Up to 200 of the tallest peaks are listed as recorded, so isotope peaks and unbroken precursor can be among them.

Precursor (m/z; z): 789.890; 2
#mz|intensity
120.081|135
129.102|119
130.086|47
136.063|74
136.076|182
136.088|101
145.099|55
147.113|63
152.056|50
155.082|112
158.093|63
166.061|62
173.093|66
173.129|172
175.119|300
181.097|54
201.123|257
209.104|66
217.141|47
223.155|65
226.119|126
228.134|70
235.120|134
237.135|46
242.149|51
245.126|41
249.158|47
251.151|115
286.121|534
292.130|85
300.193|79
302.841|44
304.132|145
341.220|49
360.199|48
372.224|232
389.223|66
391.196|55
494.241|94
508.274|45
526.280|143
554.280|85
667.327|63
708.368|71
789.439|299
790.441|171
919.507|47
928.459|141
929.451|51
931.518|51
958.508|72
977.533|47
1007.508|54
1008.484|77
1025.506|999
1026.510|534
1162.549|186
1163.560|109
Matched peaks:
175.119 y(1)
391.196 y(3)
708.368 y(6)
928.459 y(8)
1025.506 y(9)
1162.549 y(10)
173.093 b(2)
304.132 b(3)
554.280 b(5)
158.093 y(1)-17
1007.508 y(9)-18
1008.484 y(9)-17
155.082 b(2)-18
286.121 b(3)-18
145.099 a(2)
526.280 a(5)
173.129 internal LS-28
201.123 internal LS
223.155 internal IH-28
235.120 internal HP
251.151 internal IH
120.081 F immonium
136.076 Y immonium
1026.510 y(9) isotope
1163.560 y(10) isotope
Peptide call: ATMIHPGYGFLSER (99%)
PTMs: none
Monoisotopic mass: 1577.7660 Da
Bonds covered: 8 of 13
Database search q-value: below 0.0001
Protein's organism: Proteus mirabilis

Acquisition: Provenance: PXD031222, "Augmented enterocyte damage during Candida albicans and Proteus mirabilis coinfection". Organisms in this study: Candida albicans and Proteus mirabilis HI4320. Conditions of this sample: strain: HI4320; medium: KBM cell culture medium; treatment: none (unconditioned medium); time: 5 h. Digest: trypsin. Instrument used: Q Exactive HF.